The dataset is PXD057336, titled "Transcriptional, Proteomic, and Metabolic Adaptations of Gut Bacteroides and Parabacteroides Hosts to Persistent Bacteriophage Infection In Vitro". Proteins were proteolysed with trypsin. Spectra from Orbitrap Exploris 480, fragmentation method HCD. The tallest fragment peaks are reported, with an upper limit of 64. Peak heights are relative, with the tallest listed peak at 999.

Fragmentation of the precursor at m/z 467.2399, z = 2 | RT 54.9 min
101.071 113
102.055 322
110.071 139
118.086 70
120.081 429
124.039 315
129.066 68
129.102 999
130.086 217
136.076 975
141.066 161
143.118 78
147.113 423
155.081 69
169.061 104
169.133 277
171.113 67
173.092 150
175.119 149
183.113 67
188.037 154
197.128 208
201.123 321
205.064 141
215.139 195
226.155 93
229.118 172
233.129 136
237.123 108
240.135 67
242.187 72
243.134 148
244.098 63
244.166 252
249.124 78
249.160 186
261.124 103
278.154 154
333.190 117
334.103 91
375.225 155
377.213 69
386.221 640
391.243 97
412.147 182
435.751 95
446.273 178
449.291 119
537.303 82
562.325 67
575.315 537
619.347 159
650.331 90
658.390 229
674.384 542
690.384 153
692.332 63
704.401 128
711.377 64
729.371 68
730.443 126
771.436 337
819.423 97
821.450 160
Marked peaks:
y1 147.113
y2 278.154
y3 391.243
y5 619.347
y6 690.384
b3 244.098
y1-H2O 129.102
y1-NH3 130.086
y2-NH3 261.124
b2-H2O 169.061
b5-H2O 412.147
a1 102.055
Assignment: EGGADILMK
Reliability: 99%
Modifications: none
Formula: C39H68N10O14S
Theoretical neutral mass: 932.4637 Da
Intensity explained: 24%
Precursor neutral mass: 932.465 Da